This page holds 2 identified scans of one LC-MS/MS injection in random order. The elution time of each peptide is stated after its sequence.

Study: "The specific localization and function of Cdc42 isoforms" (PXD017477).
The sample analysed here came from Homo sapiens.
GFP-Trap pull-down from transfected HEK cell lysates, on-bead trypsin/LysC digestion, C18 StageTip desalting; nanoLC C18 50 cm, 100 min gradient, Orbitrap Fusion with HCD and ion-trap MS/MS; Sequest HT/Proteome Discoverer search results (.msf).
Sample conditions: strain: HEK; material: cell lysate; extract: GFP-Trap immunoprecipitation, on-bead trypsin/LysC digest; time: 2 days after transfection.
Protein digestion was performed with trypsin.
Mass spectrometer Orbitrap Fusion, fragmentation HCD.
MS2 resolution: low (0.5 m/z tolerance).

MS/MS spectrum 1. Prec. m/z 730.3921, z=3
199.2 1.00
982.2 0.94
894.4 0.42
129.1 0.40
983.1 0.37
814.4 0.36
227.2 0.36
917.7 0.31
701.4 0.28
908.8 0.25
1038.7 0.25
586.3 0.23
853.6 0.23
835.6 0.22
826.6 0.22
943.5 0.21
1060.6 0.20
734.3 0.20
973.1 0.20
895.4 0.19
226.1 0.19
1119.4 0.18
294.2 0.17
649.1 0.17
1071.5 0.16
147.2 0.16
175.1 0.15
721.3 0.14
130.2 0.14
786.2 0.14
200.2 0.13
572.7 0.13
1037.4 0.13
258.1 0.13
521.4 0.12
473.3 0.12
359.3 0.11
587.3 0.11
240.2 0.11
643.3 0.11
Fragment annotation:
147.2 → y1 +K
294.2 → y2 +F
521.4 → y4 +KV
572.7 → y9(2+)
853.6 → y13(2+)
917.7 → y14(2+) +Q
982.2 → y15(2+) +E
1038.7 → y16(2+) +I
227.2 → b2 +LI
721.3 → b11(2+)
129.1 → y1-H2O
973.1 → y15-H2O(2+)
643.3 → b10-H2O(2+)
199.2 → a2
Putative peptide: LIEQYELREEHIDKVFK
Estimated confidence: 99%
Eluted at 43.0 min

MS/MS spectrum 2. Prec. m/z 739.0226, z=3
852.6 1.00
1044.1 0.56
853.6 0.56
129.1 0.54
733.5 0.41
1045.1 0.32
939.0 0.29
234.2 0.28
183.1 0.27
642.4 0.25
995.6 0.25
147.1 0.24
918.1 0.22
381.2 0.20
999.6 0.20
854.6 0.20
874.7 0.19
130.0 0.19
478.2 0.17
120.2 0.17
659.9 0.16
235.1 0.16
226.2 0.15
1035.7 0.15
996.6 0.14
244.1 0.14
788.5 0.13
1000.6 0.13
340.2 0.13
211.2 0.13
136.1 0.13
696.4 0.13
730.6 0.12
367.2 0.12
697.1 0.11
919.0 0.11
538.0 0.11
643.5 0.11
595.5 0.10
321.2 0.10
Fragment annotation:
147.1 → y1 +K
234.2 → y2 +S
381.2 → y3 +F
538.0 → y8(2+)
595.5 → y9(2+) +D
659.9 → y10(2+) +E
874.7 → y14(2+)
939.0 → y15(2+) +E
995.6 → y16(2+) +L
1044.1 → y17(2+) +P
696.4 → y17(3+)
226.2 → b2 +KP
788.5 → b13(2+)
918.1 → b15(2+) +MQ
129.1 → y1-H2O
321.2 → b3-H2O
120.2 → immonium F
Putative peptide: KPLENLSDEDRFMMQFSK
Estimated confidence: 99%
Eluted at 55.5 min